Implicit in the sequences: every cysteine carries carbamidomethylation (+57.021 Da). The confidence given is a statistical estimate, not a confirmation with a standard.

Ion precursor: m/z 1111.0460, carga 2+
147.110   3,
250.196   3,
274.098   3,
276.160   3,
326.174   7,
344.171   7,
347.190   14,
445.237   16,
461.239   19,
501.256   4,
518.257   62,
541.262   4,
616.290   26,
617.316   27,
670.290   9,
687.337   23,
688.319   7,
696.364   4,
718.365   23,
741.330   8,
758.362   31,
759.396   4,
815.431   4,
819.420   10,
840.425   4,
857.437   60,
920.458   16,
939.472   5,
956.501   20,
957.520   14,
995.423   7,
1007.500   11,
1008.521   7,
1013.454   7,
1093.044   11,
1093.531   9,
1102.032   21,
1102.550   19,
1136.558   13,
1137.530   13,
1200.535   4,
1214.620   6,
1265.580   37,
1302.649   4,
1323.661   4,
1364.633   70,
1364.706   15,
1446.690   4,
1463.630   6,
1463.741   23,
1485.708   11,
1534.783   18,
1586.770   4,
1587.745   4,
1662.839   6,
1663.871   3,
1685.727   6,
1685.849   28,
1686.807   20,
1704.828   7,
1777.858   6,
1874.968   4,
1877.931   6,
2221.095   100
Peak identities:
* 2221.095 = precursor+
* 1364.633 = y13+
* 518.257 = y5+
* 857.437 = b9+
* 1265.580 = y12+
* 758.362 = b8+
* 1685.849 = b17-H2O+
* 617.316 = y6+
* 616.290 = b6+
* 1463.741 = y14+
* 718.365 = y7+
* 687.337 = b7+
* 1102.032 = precursor-H2O++
* 956.501 = b10+
* 1686.807 = b17-NH3+
* 1102.550 = precursor-NH3++
* 461.239 = y4+
* 1534.783 = y15+
* 445.237 = b4+
* 920.458 = y9+
* 347.190 = y3+
* 1136.558 = y11+
* 1007.500 = y10+
* 1485.708 = b15-H2O+
* 819.420 = y8+
* 741.330 = b8-NH3+
* 326.174 = b3-H2O+
* 1662.839 = y17+
* 1877.931 = y19+
* 939.472 = y19++
* 1586.770 = b16-H2O+
* 541.262 = b5-H2O+
* 840.425 = b9-NH3+
* 1446.690 = y14-NH3+
* 1587.745 = b16-NH3+
* 276.160 = y2+
Call: (+42.01)-TSITNGAAVVEESTTTVGNAEK
Confidence: high, 99%
PTMs: acetylation on the N-terminus; Formula: C91H153N25O39; Bonds covered: 18 of 21; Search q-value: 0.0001; Order not fixed by the main ion series: T1-I3, E21-K22

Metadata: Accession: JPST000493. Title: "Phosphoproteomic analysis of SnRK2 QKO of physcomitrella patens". Conditions of this sample: organism: Physcomitrella patens. Peptides were generated by digestion with trypsin. The data come from TripleTOF 5600.